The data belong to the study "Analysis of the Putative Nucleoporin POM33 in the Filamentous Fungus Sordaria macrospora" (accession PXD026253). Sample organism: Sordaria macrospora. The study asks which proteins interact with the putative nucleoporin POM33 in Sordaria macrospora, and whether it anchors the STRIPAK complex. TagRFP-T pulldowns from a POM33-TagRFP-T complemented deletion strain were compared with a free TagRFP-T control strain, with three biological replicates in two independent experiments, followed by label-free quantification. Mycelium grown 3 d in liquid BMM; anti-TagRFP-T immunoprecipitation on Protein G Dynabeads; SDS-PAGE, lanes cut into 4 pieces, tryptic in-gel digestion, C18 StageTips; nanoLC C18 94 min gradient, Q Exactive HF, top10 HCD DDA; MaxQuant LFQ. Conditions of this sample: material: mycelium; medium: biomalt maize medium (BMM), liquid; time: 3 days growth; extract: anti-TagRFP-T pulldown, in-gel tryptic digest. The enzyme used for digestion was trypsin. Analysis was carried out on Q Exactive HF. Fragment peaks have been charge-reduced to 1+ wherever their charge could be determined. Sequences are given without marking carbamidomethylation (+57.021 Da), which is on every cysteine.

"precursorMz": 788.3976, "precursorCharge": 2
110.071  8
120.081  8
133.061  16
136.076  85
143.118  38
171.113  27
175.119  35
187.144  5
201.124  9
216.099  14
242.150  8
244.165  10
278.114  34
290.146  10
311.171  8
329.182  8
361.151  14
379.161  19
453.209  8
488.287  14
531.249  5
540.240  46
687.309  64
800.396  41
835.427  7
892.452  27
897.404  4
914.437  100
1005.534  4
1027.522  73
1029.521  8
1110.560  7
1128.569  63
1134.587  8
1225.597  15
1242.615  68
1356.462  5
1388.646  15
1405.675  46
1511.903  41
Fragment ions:
175.119	y1
290.146	y2
453.209	y3
540.240	y4
687.309	y5
800.396	y6
914.437	y7
1027.522	y8
1128.569	y9
1242.615	y10
1405.675	y11
171.113	b2
897.404	y7-17
1110.560	y9-18
1388.646	y11-17
143.118	a2
216.099	NT internal
278.114	YN internal
311.171	NTL-18 internal
329.182	NTL internal
361.151	YNT-18 internal
379.161	YNT internal
488.287	LNLF internal
120.081	imm F
136.076	imm Y
Rank 1: AVYNTLNLFSYDR
Reliability: strong, 90%
Modifications: none; Monoisotopic mass: 1574.7729 Da; Precursor error: +4.9 ppm; Observed mass: 1574.781 Da